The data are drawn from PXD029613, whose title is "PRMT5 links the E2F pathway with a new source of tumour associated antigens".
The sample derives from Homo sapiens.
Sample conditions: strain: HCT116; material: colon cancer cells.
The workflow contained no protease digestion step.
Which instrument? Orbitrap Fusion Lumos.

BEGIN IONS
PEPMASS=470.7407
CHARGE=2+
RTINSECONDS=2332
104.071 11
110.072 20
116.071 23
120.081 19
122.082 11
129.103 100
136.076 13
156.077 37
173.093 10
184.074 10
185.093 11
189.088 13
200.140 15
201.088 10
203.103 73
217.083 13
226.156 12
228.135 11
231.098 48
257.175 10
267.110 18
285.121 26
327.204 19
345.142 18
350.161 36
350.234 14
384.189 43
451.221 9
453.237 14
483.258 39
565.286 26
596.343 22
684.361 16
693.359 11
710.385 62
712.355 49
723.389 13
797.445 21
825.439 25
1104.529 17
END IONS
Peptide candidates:
* TENLVVEH (0.99)
PTMs: none | Molecular formula: C40H65N11O15 | Calculated mass: 939.4662 Da | Bonds covered: 6 of 7 | Source protein: Zinc finger and BTB domain-containing protein 1 (ZBTB1, Q9Y2K1) | Protein's organism: Homo sapiens | Order not shown by the fragments: T1-E2
Identified fragments: Imm-H at 110.072, y1 at 156.077, internal NL-CO at 200.140, a2 at 203.103, internal NL at 228.135, b2 at 231.098, y2-H2O at 267.110, y2 at 285.121, internal NLV at 327.204, b3 at 345.142, y3 at 384.189, y4 at 483.258, y5 at 596.343, y6-NH3 at 693.359, y6 at 710.385